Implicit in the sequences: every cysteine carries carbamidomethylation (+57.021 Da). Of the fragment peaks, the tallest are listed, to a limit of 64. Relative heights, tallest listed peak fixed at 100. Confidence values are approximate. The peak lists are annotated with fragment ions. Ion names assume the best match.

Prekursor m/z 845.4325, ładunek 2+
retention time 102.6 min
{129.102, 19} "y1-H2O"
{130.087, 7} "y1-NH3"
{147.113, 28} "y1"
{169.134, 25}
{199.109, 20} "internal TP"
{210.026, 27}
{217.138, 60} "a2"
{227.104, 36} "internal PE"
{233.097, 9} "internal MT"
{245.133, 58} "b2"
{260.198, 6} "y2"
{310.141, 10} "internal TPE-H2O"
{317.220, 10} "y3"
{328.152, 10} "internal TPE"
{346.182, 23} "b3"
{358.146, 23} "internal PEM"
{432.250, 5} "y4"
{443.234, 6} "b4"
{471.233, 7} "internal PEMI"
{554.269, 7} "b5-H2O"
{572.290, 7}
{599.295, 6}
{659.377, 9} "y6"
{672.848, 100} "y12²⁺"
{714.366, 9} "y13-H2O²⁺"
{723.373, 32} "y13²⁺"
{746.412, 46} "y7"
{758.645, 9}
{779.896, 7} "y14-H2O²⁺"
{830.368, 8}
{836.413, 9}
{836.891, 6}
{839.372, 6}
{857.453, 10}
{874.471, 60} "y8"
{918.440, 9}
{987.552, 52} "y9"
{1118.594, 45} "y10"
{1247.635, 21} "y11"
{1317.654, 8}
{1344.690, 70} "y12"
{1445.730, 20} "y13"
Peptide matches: {"LMTPEMIQSNIDGIK": "99%"}
Modifications: none
Monoisotopic mass: 1688.8477 Da
Matched intensity: 86%
Cleavages seen: 12 of 14
Order not shown by the fragments: L1-M2, N10-I11

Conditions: Proteolysis: trypsin. Spectra were acquired on Q Exactive.